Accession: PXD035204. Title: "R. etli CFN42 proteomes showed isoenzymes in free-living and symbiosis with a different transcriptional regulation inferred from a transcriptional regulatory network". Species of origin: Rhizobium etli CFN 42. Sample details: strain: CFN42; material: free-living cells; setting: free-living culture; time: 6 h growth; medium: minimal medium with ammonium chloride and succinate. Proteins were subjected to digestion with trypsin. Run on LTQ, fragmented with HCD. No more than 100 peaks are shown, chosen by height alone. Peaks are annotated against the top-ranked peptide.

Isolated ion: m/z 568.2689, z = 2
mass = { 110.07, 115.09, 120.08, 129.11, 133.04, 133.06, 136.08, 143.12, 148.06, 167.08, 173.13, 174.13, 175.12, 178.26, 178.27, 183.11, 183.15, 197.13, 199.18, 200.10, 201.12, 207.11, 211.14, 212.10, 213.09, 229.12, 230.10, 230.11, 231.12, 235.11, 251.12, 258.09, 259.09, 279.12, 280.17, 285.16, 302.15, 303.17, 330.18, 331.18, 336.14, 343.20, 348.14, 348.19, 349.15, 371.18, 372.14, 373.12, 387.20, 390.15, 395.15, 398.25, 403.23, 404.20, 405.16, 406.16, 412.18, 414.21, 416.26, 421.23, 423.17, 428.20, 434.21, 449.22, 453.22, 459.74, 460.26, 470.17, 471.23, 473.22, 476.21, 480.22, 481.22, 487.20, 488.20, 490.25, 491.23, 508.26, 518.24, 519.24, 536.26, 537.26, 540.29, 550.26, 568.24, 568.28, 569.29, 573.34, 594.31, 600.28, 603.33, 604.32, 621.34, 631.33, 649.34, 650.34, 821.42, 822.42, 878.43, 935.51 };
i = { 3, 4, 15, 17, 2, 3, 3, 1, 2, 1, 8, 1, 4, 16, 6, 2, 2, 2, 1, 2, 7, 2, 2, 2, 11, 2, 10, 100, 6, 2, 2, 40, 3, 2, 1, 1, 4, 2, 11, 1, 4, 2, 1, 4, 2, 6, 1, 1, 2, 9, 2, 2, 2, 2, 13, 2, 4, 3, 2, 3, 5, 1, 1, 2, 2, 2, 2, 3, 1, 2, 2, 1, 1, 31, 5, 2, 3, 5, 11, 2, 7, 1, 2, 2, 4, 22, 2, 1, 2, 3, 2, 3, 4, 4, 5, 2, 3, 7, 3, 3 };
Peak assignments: 120.08: F immonium, 133.04: C(cam) immonium, 133.06: y1, 173.13: a2, 174.13: a2 isotope, 183.11: b2-H2O, 183.15: LP-CO internal, 201.12: b2, 207.11: SF-CO internal, 211.14: LP internal, 212.10: y2-H2O, 213.09: y2-NH3, 230.10: PC(cam)-CO internal, 230.11: y2, 231.12: y2 isotope, 235.11: SF internal, 251.12: FM-CO internal, 258.09: PC(cam) internal, 259.09: PC(cam) internal isotope, 279.12: FM internal, 302.15: MGL internal, 330.18: b3-H2O, 331.18: b3-H2O isotope, 336.14: FMG internal, 348.19: b3, 371.18: LPC(cam) internal, 372.14: y3-H2O, 373.12: y3-NH3, 390.15: y3, 423.17: SFMG internal, 428.20: GLPC(cam) internal, 449.22: FMGL internal, 470.17: y4-NH3, 487.20: y4, 488.20: y4 isotope, 508.26: a5, 518.24: b5-H2O, 519.24: b5-H2O isotope, 536.26: b5, 537.26: b5 isotope, 600.28: y5, 621.34: a6, 631.33: b6-H2O, 649.34: b6, 650.34: b6 isotope
Leading candidate: LSFMGLPC(cam)PN
Estimated probability: 0.99
Modified residues: carbamidomethylation on C8; Calculated monoisotopic mass: 1134.5202 Da; Mass error: +2.7 ppm; Intensity explained: 66%; Cleavages seen: 7 of 9; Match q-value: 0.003; Source protein: Peptidase T (pepT, Q2K0P5); Position in protein: 363-372; Taxon: Rhizobium etli; Precursor neutral mass: 1134.523 Da; Peptide ends: one end was not made by the enzyme; Residues whose order the peaks leave open: L1-S2, M4-G5